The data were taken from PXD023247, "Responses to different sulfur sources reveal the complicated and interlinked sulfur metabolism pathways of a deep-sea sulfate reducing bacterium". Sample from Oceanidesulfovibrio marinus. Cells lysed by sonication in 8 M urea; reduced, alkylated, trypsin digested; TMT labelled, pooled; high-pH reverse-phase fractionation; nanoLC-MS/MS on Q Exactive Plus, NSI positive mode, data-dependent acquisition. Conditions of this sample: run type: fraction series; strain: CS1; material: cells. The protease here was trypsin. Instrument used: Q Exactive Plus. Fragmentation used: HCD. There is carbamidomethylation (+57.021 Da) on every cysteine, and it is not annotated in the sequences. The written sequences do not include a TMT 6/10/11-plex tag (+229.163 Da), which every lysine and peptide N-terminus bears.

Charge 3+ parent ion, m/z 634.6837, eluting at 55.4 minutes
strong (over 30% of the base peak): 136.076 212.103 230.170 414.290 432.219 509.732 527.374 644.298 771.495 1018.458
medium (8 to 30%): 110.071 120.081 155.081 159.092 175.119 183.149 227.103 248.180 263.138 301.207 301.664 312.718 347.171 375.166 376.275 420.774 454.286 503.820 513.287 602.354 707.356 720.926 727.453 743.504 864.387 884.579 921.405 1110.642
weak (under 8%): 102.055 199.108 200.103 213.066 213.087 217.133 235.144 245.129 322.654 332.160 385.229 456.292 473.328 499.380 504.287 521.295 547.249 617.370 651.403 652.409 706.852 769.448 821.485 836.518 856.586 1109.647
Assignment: ALIPFLPGGYPDQER
ID confidence: 0.99
Alternative assignments: none in contention
Theoretical neutral mass: 1901.0250 Da | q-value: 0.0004 | Taxon: Oceanidesulfovibrio marinus | Order taken from the database: P4-F5, G9-Y10, Q13-E14
Annotation:
* 102.055 = imm E
* 120.081 = imm F
* 136.076 = imm Y
* 155.081 = PG internal
* 175.119 = y1
* 212.103 = PGG internal
* 213.087 = PD internal
* 217.133 = PF-CO internal
* 230.170 = intact tag
* 245.129 = PF internal
* 301.207 = b1
* 322.654 = y5++
* 375.166 = PGGY internal
* 414.290 = b2
* 432.219 = y3
* 499.380 = a3
* 509.732 = y9++
* 527.374 = b3
* 547.249 = y4
* 644.298 = y5
* 743.504 = a5
* 771.495 = b5
* 856.586 = a6
* 864.387 = y7
* 884.579 = b6
* 921.405 = y8
* 1018.458 = y9